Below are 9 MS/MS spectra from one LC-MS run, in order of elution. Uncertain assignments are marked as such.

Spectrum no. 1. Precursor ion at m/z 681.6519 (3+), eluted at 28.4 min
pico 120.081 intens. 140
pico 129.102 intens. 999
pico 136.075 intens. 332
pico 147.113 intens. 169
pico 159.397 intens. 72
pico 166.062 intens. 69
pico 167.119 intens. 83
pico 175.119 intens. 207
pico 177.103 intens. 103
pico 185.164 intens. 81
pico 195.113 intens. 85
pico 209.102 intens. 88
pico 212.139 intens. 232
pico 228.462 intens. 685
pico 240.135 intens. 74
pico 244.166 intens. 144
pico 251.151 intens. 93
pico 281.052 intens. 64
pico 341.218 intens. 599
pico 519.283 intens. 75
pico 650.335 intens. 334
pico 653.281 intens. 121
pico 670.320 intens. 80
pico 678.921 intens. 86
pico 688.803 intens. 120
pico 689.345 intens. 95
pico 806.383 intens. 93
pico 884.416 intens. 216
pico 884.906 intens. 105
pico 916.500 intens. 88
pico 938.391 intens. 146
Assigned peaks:
- 147.113: y1 +K
- 244.166: y2 +P
- 341.218: y3 +P
- 916.500: y8
- 884.416: y15^2+
- 129.102: y1-H2O
- 212.139: b2-CH4SO
- 120.081: Imm-F
Call: KM(ox)PMENENHQVFSNPPK
Confidence: moderate
Next best: KMPM(ox)ENENHQVFSNPPK (very low)
The fragments leave the site open.

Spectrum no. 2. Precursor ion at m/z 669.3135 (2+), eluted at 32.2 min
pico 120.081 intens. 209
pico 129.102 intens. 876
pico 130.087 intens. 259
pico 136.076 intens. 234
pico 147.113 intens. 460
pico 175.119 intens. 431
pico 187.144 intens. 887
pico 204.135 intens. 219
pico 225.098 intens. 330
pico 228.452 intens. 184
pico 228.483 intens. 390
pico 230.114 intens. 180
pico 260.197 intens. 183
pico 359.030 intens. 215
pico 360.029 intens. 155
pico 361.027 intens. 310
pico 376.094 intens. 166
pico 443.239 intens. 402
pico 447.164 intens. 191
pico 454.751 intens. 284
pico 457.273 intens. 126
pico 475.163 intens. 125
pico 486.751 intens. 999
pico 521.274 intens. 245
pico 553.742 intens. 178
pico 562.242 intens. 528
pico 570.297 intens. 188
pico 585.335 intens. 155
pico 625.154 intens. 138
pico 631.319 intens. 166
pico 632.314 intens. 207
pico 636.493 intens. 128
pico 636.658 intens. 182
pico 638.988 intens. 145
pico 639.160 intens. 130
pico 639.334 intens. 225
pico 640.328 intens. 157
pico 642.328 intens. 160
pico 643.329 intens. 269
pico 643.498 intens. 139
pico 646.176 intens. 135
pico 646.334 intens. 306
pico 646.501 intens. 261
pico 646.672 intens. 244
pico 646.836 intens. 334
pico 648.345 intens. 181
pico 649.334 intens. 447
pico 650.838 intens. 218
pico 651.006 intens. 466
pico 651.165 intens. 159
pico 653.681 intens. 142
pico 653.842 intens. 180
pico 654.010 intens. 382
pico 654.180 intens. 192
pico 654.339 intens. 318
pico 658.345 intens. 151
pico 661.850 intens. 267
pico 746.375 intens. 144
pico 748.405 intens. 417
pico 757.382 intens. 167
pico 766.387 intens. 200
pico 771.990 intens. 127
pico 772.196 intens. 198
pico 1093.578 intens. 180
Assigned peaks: none made
Call: not identified

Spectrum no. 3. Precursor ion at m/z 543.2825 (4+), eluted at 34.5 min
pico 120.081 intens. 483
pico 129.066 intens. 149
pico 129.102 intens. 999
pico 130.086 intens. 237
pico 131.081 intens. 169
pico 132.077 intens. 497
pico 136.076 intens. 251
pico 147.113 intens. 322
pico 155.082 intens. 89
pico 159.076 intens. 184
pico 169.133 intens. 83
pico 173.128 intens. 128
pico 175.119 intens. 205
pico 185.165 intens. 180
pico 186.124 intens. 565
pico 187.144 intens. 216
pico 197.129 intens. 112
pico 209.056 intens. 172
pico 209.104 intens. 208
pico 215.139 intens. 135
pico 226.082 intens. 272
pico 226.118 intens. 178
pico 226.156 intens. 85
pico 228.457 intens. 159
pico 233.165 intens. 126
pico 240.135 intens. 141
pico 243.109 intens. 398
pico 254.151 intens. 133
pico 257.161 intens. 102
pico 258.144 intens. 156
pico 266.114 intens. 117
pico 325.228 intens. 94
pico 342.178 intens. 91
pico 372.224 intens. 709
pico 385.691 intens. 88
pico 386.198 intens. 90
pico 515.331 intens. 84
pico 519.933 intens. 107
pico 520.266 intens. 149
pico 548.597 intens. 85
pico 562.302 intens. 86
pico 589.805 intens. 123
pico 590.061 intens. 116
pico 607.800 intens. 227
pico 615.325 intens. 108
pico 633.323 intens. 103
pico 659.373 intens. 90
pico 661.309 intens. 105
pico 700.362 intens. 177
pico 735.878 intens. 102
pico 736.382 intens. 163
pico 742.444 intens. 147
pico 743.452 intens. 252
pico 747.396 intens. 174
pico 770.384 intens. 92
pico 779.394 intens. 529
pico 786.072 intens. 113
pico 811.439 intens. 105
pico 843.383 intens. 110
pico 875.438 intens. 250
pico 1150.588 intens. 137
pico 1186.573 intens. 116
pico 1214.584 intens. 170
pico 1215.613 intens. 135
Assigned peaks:
- 147.113: y1 +K
- 372.224: y3 +PQ
- 607.800: y10^2+
- 735.878: y13^2+ +AGK
- 779.394: y14^2+ +S
- 519.933: y14^3+
- 243.109: b2 +NQ
- 342.178: b3 +V
- 700.362: b7
- 129.102: y1-H2O
- 130.086: y1-NH3
- 257.161: y2-H2O
- 258.144: y2-NH3
- 747.396: y14-CH4SO^2+
- 770.384: y14-H2O^2+
- 226.082: b2-NH3
- 120.081: Imm-F
- 520.266: y14^3+ isotope
- 736.382: y13^2+ isotope
Call: NQVGTISAGKPM(ox)FSHQVPQK
Confidence: high
PTMs: oxidation on M12
Bonds covered: 7 of 19
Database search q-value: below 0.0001
Residues whose order the peaks leave open: N1-Q2, G4-I6, A8-K10, P11-V17, P18-Q19

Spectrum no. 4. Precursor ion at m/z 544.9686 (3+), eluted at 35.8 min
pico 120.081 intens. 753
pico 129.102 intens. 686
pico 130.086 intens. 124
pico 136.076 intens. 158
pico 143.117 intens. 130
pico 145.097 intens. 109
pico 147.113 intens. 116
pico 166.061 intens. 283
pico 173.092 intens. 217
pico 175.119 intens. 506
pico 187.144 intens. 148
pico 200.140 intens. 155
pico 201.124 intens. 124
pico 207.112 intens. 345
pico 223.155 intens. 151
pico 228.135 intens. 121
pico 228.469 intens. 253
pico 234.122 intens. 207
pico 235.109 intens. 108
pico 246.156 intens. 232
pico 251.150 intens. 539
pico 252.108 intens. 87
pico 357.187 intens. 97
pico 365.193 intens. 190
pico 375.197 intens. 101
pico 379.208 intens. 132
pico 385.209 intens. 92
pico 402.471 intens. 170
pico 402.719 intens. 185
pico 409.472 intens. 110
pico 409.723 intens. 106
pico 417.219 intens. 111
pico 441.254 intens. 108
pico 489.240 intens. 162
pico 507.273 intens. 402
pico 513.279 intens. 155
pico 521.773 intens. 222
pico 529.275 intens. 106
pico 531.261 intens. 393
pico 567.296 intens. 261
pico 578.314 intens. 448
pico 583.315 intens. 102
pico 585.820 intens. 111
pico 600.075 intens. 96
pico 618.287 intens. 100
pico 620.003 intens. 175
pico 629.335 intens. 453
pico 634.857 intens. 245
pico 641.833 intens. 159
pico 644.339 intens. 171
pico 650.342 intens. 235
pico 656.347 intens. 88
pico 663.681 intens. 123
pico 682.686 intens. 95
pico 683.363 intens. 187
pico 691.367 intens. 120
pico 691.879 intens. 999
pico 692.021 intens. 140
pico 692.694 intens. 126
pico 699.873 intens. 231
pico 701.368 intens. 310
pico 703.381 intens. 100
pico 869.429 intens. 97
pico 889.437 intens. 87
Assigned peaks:
- 175.119: y1 +R
- 379.208: y8^2+
- 521.773: y11^2+ +GVE
- 578.314: y12^2+ +L
- 634.857: y13^2+ +I
- 691.879: y14^2+ +N
- 507.273: y15^3+ +H
- 251.150: b2 +LH
- 365.193: b3 +N
- 869.429: y9-NH3
- 683.363: y14-NH3^2+
- 585.820: b12-H2O^2+
- 223.155: a2
Call: LHNILGVETGGPGGRR
Confidence: high
PTMs: none
Bonds covered: 7 of 15
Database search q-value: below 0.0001
Residues whose order the peaks leave open: G6-E8, T9-R15

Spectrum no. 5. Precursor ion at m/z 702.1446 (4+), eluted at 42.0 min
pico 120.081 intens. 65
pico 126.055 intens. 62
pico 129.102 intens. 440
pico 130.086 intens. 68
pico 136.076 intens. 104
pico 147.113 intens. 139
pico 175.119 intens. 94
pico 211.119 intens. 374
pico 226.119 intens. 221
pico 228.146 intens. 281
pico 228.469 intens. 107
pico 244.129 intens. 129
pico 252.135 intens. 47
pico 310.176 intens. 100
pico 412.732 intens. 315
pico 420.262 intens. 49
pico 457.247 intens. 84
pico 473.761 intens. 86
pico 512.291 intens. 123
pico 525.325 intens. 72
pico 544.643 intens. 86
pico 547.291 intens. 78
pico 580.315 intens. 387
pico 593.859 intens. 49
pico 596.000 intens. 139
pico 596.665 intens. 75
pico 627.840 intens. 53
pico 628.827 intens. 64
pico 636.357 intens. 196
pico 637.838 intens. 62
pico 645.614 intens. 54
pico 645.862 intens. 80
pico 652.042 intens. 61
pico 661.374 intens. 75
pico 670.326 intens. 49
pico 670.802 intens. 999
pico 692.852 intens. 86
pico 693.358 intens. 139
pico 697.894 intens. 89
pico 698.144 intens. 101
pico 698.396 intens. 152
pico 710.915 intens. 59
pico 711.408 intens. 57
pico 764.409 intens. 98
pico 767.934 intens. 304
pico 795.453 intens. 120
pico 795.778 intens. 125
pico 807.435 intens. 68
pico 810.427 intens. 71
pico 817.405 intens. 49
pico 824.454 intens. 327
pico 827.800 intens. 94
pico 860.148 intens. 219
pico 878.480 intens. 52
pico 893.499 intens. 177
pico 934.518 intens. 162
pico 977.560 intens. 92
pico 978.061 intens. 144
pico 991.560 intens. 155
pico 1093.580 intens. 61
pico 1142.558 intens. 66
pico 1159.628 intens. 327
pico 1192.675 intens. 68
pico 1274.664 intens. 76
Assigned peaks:
- 175.119: y1 +R
- 525.325: y4 +PRP
- 824.454: y7 +PMA
- 412.732: y7^2+
- 636.357: y12^2+
- 810.427: y15^2+ +PHN
- 1192.675: y22^2+
- 795.453: y22^3+
- 827.800: y23^3+ +P
- 860.148: y24^3+ +P
- 228.146: b2 +AR
- 593.859: b11^2+
- 710.915: b13^2+ +PH
- 767.934: b14^2+ +N
- 512.291: b14^3+
- 544.643: b15^3+ +P
- 893.499: b17^2+ +PG
- 596.000: b17^3+
- 991.560: b19^2+ +PV
- 661.374: b19^3+
- 807.435: y7-NH3
- 627.840: y12-NH3^2+
- 211.119: b2-NH3
- 697.894: prec-NH3^4+
- 252.135: int. PPG
- 698.144: prec-NH3^4+ isotope
- 698.396: prec-NH3^4+ 2nd isotope
Call: ARPPPPSTLLRPHNPPGPVPMAPRPR
Confidence: high
PTMs: none
Bonds covered: 11 of 25
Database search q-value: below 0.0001
Residues whose order the peaks leave open: A1-R2, P5-R11, P12-H13, P16-G17, P18-V19, P20-A22, P23-P25

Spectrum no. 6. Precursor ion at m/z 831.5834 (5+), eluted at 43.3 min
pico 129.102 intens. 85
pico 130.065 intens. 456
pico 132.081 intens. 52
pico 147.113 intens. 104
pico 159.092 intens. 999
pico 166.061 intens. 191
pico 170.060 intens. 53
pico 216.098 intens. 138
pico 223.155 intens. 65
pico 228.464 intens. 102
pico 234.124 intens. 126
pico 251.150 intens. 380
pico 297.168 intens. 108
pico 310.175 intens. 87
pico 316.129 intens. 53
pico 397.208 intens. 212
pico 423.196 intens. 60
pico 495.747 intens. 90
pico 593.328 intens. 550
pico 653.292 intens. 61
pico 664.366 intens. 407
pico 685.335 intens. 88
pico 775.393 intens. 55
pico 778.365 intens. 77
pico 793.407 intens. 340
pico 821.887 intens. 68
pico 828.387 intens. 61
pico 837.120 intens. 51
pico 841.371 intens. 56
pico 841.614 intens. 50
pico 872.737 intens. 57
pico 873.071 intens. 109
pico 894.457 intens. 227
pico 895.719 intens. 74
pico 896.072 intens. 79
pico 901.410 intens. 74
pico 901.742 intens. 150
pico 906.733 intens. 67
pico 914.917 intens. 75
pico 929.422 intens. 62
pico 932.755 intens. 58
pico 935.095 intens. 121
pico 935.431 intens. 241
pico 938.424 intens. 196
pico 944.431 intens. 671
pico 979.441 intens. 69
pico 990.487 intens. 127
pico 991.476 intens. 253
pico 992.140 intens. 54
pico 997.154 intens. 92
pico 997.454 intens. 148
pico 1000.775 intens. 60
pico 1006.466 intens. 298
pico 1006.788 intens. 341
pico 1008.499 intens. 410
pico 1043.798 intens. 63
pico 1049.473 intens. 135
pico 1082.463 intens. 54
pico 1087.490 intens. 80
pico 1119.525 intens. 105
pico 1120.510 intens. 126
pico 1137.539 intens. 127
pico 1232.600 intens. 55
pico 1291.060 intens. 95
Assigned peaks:
- 147.113: y1 +K
- 310.175: y2 +Y
- 397.208: y3 +S
- 593.328: y5 +PV
- 297.168: y5^2+
- 664.366: y6 +A
- 793.407: y7 +E
- 894.457: y8 +T
- 1008.499: y9 +N
- 1137.539: y10 +E
- 991.476: y17^2+
- 251.150: b2 +IH
- 423.196: b4 +GD
- 1232.600: b11
- 685.335: b12^2+ +H
- 778.365: b14^2+ +GE
- 821.887: b15^2+ +S
- 914.917: b16^2+ +W
- 979.441: b17^2+ +E
- 653.292: b17^3+
- 872.737: b23^3+
- 901.742: b24^3+ +S
- 944.431: b25^3+ +Q
- 1006.466: b26^3+ +W
- 1049.473: b27^3+ +E
- 1087.490: b28^3+ +N
- 129.102: y1-H2O
- 775.393: y7-H2O
- 990.487: y9-H2O
- 495.747: y9-H2O^2+
- 1119.525: y10-H2O
- 1120.510: y10-NH3
- 223.155: a2
- 216.098: int. SQ
- 316.129: int. WE
- 159.092: Imm-W
- 873.071: b23^3+ isotope
Call: IHGDKNVQNPEHGESWESQGRTESQWENTEAPVSYK
Confidence: very high
PTMs: none
Bonds covered: 21 of 35
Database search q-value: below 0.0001
Residues whose order the peaks leave open: I1-H2, G3-D4, K5-E11, G13-E14, S18-Q19, G20-E23, P32-V33

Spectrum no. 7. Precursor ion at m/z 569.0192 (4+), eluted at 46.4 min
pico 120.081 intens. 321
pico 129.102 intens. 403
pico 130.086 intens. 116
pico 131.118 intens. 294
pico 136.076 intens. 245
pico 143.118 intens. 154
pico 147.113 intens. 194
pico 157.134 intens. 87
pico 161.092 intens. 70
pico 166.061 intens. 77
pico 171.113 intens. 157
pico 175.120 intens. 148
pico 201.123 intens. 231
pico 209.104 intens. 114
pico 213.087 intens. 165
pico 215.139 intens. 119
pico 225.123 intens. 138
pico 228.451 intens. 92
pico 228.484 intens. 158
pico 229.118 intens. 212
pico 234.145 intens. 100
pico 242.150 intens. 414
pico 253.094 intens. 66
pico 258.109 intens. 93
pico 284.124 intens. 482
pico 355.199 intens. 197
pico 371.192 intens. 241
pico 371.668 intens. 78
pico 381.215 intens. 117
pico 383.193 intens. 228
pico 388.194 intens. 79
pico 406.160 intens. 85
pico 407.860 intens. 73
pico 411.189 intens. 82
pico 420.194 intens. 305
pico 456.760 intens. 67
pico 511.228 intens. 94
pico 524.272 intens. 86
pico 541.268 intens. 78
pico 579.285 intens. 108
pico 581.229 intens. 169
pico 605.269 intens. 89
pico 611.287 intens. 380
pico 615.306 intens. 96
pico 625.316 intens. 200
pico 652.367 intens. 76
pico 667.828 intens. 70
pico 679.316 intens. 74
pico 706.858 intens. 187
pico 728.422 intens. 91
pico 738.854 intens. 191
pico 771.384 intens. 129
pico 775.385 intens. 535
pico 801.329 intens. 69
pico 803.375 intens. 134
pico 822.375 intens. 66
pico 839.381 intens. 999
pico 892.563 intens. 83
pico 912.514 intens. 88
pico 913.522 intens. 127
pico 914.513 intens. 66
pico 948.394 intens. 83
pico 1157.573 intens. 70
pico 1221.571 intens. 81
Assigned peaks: none made
Call: unassigned

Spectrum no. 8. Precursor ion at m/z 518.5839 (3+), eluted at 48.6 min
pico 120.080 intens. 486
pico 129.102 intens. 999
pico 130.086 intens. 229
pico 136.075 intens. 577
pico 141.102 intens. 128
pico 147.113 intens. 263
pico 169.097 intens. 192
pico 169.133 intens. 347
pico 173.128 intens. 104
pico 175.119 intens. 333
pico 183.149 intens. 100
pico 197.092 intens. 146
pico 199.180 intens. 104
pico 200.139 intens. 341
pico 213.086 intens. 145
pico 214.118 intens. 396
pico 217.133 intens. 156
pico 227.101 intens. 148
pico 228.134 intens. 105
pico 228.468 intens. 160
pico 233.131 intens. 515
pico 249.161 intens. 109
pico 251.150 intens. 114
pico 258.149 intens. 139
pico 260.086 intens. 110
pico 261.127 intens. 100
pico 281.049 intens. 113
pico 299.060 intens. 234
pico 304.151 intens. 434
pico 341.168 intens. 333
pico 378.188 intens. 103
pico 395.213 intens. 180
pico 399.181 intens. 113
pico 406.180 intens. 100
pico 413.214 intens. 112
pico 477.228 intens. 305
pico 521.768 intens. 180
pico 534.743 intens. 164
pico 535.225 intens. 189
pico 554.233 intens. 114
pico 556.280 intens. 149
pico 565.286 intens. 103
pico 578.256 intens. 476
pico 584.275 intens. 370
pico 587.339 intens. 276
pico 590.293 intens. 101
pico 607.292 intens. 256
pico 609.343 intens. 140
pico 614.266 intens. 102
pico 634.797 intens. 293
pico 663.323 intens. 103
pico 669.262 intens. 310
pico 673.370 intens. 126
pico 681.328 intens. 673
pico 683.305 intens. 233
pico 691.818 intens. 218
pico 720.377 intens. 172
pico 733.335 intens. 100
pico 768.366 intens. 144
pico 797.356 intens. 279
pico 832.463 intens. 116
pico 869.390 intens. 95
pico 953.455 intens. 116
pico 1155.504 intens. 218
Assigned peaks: none made
Call: no confident match

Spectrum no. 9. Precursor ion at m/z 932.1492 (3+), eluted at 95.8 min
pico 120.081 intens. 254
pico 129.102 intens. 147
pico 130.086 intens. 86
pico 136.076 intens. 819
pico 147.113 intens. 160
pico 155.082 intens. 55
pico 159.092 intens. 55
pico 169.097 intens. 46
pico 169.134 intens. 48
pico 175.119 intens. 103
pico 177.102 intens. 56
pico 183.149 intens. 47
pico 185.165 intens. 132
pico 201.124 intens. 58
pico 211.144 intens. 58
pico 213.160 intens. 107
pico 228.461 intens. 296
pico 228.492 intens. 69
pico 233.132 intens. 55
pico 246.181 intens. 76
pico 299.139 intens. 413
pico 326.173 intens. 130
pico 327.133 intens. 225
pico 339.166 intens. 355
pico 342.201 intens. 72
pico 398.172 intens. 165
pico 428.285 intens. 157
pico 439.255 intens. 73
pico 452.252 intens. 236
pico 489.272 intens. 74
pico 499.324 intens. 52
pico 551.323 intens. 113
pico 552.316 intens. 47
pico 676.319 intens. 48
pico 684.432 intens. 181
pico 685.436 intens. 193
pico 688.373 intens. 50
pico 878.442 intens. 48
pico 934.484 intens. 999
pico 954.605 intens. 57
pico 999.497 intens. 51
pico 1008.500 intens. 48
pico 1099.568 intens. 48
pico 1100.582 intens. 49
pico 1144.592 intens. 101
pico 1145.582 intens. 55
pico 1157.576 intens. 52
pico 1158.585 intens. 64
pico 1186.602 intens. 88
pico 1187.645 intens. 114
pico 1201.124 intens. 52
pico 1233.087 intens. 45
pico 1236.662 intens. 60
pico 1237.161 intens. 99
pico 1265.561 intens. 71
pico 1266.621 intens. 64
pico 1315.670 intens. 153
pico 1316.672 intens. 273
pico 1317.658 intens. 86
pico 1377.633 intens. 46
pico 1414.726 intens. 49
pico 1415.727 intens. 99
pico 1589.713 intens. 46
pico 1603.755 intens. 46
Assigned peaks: none made
Call: no peptide assigned

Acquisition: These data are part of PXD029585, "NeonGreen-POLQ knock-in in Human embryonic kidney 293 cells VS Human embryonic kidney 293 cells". The sample was taken from Homo sapiens. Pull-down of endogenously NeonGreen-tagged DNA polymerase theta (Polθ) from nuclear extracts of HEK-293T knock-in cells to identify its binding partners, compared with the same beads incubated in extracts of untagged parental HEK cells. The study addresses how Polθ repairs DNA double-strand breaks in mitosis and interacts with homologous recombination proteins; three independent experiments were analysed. Sample details: strain: HEK-293T; material: nuclear extract; extract: mNeonGreen-Trap immunoprecipitation. Digestion: trypsin. Recorded with HCD fragmentation (instrument: Orbitrap Exploris 480).